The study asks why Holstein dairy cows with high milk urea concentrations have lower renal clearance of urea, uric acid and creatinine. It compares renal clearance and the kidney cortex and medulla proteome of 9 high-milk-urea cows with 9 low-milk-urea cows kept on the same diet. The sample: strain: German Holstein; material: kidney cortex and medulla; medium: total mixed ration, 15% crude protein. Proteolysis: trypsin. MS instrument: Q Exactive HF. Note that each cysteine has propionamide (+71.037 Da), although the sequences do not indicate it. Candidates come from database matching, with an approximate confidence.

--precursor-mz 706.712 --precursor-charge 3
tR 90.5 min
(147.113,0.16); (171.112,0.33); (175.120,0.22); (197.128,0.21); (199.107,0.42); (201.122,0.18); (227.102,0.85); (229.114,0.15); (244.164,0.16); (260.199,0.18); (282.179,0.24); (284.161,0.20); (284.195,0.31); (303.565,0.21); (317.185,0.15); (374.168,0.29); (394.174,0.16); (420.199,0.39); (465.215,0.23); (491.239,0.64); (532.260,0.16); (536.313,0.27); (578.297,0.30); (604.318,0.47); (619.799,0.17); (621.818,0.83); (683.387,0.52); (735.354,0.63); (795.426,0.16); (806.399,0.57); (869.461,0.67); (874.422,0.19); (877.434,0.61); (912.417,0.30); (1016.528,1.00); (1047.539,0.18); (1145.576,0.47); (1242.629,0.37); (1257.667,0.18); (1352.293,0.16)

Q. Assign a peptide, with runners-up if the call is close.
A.
- VAIYMPVSPLAVAAMLACAR (0.99)

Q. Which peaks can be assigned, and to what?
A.
y1	175.120
y3	420.199
y4	491.239
y5	604.318
y6	735.354
y7	806.399
y8	877.434
y10	1047.539
y12	1257.667
b2	171.112
b3	284.195
b5	578.297
internal-PLA	282.179
internal-PVS	284.161